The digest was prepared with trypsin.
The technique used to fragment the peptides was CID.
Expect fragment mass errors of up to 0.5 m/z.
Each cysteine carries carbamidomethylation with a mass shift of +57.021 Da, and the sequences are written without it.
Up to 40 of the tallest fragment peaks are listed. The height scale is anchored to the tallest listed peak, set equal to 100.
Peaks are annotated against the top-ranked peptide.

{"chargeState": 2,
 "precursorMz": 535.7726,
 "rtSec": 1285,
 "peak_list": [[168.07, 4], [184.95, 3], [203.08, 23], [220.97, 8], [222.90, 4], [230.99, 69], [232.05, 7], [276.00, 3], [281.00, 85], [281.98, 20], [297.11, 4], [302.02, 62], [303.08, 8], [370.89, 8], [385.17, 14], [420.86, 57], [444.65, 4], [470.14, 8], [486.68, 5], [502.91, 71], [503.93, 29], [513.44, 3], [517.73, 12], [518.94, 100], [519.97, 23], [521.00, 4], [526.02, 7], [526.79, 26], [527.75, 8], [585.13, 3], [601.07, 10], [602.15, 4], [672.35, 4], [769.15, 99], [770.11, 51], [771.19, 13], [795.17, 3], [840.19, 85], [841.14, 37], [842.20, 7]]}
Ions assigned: y2 276.00 | y5 601.07 | y7 769.15 | y7^2 385.17 | y8 840.19 | y8^2 420.86 | b2 230.99 | b3 302.02 | b5 470.14 | b8 795.17 | a2 203.08 | a4 370.89 | p-H2O^2 526.79 | y5 13C 602.15 | y7 13C 770.11 | y8 13C 841.14
Interpretation: TEAPAPVEEK (prob. 99%)
Mods: none
Theoretical neutral mass: 1069.5292 Da
Mass error: +1.4 ppm
Cleavages seen: 4 of 9
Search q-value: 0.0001
Order taken from the database: T1-E2, P4-A5, P6-E8, E9-K10